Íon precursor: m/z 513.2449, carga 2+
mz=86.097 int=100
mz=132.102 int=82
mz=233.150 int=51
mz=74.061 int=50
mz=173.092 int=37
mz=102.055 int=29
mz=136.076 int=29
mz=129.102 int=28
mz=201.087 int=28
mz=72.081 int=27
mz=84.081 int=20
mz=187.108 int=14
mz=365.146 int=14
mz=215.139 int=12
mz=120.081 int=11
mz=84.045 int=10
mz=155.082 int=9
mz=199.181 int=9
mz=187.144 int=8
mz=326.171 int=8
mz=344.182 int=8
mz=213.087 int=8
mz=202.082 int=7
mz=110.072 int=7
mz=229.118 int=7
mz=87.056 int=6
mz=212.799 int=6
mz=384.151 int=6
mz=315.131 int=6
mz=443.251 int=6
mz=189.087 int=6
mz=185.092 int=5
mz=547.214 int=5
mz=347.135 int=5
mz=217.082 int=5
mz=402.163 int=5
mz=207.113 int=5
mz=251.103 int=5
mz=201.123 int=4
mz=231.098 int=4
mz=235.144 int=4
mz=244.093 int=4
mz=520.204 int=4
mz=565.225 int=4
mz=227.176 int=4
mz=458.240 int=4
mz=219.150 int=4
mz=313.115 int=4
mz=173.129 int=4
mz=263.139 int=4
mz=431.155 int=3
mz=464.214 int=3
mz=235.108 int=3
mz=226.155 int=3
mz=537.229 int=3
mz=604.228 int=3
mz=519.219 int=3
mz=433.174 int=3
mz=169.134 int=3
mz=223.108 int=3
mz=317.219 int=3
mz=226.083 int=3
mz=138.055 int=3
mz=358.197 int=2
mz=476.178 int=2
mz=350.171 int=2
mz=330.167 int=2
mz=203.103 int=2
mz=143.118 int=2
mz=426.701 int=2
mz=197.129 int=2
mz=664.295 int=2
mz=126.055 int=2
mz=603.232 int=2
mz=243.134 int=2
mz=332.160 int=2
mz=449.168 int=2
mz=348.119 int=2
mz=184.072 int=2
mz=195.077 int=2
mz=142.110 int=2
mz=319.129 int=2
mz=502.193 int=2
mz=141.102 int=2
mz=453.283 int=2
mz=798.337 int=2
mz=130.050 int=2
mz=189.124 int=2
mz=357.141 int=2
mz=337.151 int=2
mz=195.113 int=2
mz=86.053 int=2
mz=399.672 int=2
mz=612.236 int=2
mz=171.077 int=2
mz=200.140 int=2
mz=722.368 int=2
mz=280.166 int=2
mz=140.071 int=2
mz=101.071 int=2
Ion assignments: 132.102 [y1]; 233.150 [y2]; 201.087 [b2]; 315.131 [b3]; 402.163 [b4]; 565.225 [b5]; 664.295 [b6]; 215.139 [y2-H2O]; 344.182 [y3-H2O]; 443.251 [y4-H2O]; 384.151 [b4-H2O]; 547.214 [b5-H2O]; 173.092 [a2]; 537.229 [a5]; 184.072 [internal NS-H2O]; 201.123 [internal VE-CO]; 202.082 [internal NS]; 203.103 [internal ET-CO]; 213.087 [internal ET-H2O]; 223.108 [internal SY-CO]; 226.083 [internal EN-H2O]; 229.118 [internal VE]; 231.098 [internal ET]; 235.144 [internal YV-CO]; 244.093 [internal EN]; 251.103 [internal SY]; 263.139 [internal YV]; 330.167 [internal VET]; 332.160 [internal SYV-H2O]; 347.135 [internal NSY-H2O]; 350.171 [internal SYV]; 365.146 [internal NSY]; 464.214 [internal NSYV]; 72.081 [imm V]; 74.061 [imm T]; 84.045 [imm E-H2O]; 86.097 [imm L/I]; 87.056 [imm N]; 102.055 [imm E]; 136.076 [imm Y]
Potential peptides: {"AENSYVETL": "99%"}
Modified residues: none
Elemental formula: C44H68N10O18
Theoretical neutral mass: 1024.4713 Da
Error: +3.8 ppm
Bond coverage: 7 of 8
From protein: U3 small nucleolar RNA-interacting protein 2 (RRP9, O43818)
Protein positions: 271-279
Organism: Homo sapiens
Measured neutral mass: 1024.475 Da
Stretches of unproven order: A1-E2

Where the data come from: The sample under study is from Homo sapiens. HLA-I complexes immunoprecipitated with cross-linked W6/32 antibody from 10^8 cells, C18 desalting, iRT spike-in; Easy-nLC 1200 with 450 mm C18 column, 120 min gradient, Q Exactive HF-X, DDA Top20 and DIA. Sample conditions: strain: HAP1; material: cultured cells; extract: HLA class I immunopeptides (W6/32 immunoprecipitation). No protease digestion was performed before the peptides were measured. Fragmentation was carried out by HCD.